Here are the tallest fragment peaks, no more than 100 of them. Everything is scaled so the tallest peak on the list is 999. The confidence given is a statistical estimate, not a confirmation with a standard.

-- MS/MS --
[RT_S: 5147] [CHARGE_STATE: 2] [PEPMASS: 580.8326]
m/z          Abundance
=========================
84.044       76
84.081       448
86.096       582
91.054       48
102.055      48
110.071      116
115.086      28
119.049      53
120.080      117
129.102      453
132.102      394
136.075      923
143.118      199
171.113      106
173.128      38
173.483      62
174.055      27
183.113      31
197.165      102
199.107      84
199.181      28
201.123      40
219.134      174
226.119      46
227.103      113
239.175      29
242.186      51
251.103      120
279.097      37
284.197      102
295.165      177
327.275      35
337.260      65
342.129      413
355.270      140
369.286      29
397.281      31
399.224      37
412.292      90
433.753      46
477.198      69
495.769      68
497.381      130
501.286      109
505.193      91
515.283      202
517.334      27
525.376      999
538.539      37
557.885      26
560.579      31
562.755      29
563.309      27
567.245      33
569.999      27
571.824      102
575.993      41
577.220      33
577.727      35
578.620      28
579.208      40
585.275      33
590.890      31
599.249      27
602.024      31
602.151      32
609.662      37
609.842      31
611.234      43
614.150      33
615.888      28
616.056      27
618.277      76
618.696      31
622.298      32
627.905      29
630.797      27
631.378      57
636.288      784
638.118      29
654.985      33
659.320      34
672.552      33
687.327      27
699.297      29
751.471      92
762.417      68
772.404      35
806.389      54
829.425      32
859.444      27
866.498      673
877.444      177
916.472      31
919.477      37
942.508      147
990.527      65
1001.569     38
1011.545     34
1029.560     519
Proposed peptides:
1. KLLGLPEDYL (confidence 0.99)
PTMs: none
Formula: C55H89N11O16
Calculated mass: 1159.6489 Da
Intensity explained: 70%
Backbone bonds with an ion: 7 of 9
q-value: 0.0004
Neutral mass: 1159.651 Da
Explained peaks:
84.044 → imm E-H2O
84.081 → imm K-NH3
86.096 → imm L/I
102.055 → imm E
132.102 → y1
136.075 → imm Y
143.118 → internal-LG-CO
171.113 → internal-LG
199.107 → internal-PE-CO
227.103 → internal-PE
242.186 → b2
251.103 → internal-DY-CO
279.097 → internal-DY
284.197 → internal-LLG
295.165 → y2
327.275 → a3
337.260 → b3-H2O
342.129 → internal-PED
355.270 → b3
397.281 → internal-LLGL
412.292 → b4
433.753 → b8^2+
497.381 → a5
505.193 → internal-PEDY
515.283 → b9^2+
525.376 → b5
571.824 → precursor-H2O^2+
618.277 → y5-H2O
636.288 → y5
751.471 → b7
806.389 → y7
866.498 → b8
919.477 → y8
1001.569 → a9
1011.545 → b9-H2O
1029.560 → b9

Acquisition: The analysed material came from Homo sapiens. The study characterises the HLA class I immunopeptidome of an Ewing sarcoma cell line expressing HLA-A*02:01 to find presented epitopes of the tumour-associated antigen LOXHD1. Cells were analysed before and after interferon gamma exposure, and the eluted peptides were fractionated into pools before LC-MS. Recorded for this sample: run type: fraction series; strain: SK-N-MC expressing HLA-A*02:01; material: cells; health: Ewing sarcoma; treatment: interferon gamma; dose: 100 IU/mL; time: 24 h; extract: HLA class I peptides (bb7.2 immunoprecipitation); fraction: 10. Digestion: none; peptides measured without protease treatment. Mass spectrometer: Orbitrap Fusion. Fragmentation method: HCD.